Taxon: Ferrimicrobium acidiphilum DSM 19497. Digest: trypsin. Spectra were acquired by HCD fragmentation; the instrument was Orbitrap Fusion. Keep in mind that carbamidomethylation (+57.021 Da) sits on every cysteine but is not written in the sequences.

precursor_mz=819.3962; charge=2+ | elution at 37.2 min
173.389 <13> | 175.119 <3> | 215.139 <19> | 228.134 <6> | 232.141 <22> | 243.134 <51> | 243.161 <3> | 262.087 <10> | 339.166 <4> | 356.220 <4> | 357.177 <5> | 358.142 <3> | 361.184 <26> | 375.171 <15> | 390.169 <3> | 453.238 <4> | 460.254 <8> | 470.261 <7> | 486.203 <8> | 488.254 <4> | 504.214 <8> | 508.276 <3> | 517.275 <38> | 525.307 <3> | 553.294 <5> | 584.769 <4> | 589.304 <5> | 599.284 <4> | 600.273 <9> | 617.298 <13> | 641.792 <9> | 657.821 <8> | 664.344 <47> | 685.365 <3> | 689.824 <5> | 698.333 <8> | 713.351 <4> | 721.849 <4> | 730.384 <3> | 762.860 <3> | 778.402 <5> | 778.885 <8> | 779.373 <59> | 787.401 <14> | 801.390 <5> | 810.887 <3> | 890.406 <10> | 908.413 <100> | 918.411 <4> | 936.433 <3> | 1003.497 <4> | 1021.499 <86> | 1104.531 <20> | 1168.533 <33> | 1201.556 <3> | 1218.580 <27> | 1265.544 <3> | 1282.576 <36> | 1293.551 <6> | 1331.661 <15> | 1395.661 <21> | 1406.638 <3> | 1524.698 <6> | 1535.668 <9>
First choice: IELNM(ox)LEDFGVEGR
Conf.: high, 99%
Elemental formula: C70H112N18O25S
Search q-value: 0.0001
Source protein: Glucose-6-phosphate 1-dehydrogenase (zwf1, A0A0D8FXE6)
Location: 198-211
Precursor neutral mass: 1636.778 Da
Residues whose order the peaks leave open: none
Fragment matches: {"y(8)": 908.413, "y(9)": 1021.499, "y(7)": 779.373, "b(2)": 243.134, "y(6)": 664.344, "y(5)": 517.275, "y(11)": 1282.576, "y(10)": 1168.533, "y(11)-CH4SO": 1218.580, "y(3)": 361.184, "y(2)": 232.141, "y(12)": 1395.661, "y(10)-CH4SO": 1104.531, "a(2)": 215.139, "y(12)-CH4SO": 1331.661, "internal LNM(ox)": 375.171, "prec-CH4SO^2+": 787.401, "b(5)": 617.298, "y(8)-H2O": 890.406, "internal NM(ox)": 262.087, "b(5)-NH3": 600.273, "y(11)^2+": 641.792, "y(4)": 460.254, "internal ELNM(ox)": 504.214, "y(12)^2+": 698.333, "b(4)": 470.261, "internal LN": 228.134, "y(13)": 1524.698, "y(12)-NH3^2+": 689.824, "internal ELN": 357.177, "a(5)": 589.304, "internal LNM(ox)L": 488.254, "b(4)-NH3": 453.238, "y(10)^2+": 584.769, "internal ELN-H2O": 339.166, "b(3)": 356.220, "b(5)-H2O": 599.284, "b(6)-NH3": 713.351, "b(6)": 730.384, "y(1)": 175.119, "prec-NH3^2+": 810.887, "y(11)-NH3": 1265.544, "internal M(ox)LE": 390.169, "y(13)^2+": 762.860}